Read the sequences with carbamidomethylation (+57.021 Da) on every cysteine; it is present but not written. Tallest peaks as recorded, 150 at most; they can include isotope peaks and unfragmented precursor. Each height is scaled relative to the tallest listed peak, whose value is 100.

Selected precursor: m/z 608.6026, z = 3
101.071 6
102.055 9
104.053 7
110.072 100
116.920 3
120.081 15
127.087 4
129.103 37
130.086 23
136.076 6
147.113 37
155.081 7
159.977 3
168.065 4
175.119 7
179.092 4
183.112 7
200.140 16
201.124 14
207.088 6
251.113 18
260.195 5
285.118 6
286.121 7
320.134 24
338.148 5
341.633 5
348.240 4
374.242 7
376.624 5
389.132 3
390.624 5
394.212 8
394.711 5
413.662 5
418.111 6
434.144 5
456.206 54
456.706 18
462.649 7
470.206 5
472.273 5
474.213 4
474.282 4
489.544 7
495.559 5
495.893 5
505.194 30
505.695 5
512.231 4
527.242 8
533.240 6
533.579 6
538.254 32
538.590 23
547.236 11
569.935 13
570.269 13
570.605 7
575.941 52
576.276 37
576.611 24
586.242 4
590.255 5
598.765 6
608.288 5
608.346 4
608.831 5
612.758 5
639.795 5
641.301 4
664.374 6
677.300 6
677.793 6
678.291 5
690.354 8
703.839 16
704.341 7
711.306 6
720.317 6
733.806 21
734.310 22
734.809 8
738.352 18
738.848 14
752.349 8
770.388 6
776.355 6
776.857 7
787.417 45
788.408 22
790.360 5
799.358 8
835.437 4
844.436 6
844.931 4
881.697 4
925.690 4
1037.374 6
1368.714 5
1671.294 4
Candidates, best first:
1. AHS[Phospho]PVQS[Phospho]GLPGMQNLK 0.99
Monoisotopic mass: 1822.7838 Da; Protein match: Isoform A of Serine/threonine-protein kinase 24 (STK24, Q9Y6E0-2); Protein positions: 2-17; Order not shown by the fragments: A1-S7, G11-Q13
Ion assignments:
- immonium Q, 101.071
- immonium M, 104.053
- immonium H, 110.072
- y1-H2O, 129.103
- y1-NH3, 130.086
- y1, 147.113
- y2, 260.195
- int PGM, 286.121
- b6-H2O^2, 341.633
- y3, 374.242
- y7^2, 394.212
- y7^2 iso1, 394.711
- b8-H3PO4^2, 413.662
- b7^2, 434.144
- b8^2, 462.649
- b9-H3PO4^2, 470.206
- b11-H3PO4^2, 547.236
- prec-H3PO4^3, 575.941
- prec-H3PO4^3 iso1, 576.276
- prec-H3PO4^3 iso2, 576.611
- b12-H3PO4^2, 612.758
- y6, 690.354
- b14-H3PO4^2, 733.806
- b14-H3PO4^2 iso1, 734.310
- b14-H3PO4^2 iso2, 734.809
- y7-NH3, 770.388
- y7, 787.417
- b15-H3PO4^2, 790.360
- y14-H2O^2, 799.358
- b9, 1037.374

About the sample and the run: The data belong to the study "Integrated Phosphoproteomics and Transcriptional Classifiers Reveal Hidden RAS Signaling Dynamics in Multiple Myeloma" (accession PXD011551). Organism(s): Homo sapiens. Sample conditions: health: multiple myeloma; strain: MM.1S; extract: phosphopeptide enrichment (Fe3+-IMAC). Proteins were proteolysed with trypsin. Fragment spectra were generated by HCD and measured on Q Exactive Plus.